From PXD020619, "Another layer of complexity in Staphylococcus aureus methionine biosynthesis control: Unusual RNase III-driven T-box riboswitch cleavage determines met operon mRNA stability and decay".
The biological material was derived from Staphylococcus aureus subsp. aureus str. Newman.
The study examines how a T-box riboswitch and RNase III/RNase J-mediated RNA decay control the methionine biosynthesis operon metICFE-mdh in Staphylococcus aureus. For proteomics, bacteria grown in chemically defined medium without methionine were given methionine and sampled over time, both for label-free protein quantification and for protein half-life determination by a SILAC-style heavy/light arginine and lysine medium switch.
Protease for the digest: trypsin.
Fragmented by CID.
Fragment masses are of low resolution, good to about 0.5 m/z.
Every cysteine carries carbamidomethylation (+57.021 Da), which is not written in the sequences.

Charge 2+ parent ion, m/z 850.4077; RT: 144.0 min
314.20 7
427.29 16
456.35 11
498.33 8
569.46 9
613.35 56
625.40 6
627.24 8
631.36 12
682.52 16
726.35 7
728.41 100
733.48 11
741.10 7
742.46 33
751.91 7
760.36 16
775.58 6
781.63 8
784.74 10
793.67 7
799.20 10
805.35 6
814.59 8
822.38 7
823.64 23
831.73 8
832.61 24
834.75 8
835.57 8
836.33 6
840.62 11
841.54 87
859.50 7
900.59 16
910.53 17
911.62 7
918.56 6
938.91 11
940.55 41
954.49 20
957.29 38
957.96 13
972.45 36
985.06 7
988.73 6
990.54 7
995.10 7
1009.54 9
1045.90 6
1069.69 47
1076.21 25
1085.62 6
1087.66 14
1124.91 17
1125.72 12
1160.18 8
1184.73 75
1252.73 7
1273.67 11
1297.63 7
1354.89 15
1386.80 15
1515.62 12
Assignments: 314.20 -> y2, 427.29 -> y3, 613.35 -> y4, 728.41 -> y5, 940.55 -> y7, 1069.69 -> y8, 1184.73 -> y9, 1297.63 -> y10, 1354.89 -> y11, 631.36 -> b6, 760.36 -> b7, 859.50 -> b8, 972.45 -> b9, 1087.66 -> b10, 1273.67 -> b11, 1386.80 -> b12, 1515.62 -> b13, 823.64 -> y6-H2O, 733.48 -> y12-H2O 2+, 498.33 -> b5-H2O, 954.49 -> b9-H2O, 742.46 -> y12 2+ or b7-H2O
Interpretation: TDEGLDEVIDWIER[+10.0083]
Confidence: 0.99
Elemental formula: C67[13C]6H112N14[15N]4O28 | Theoretical neutral mass: 1698.7976 Da | Explained intensity: 53% | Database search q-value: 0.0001 | Taxon: Staphylococcus aureus | Precursor neutral mass: 1698.801 Da | Order not fixed by the main ion series: T1-E3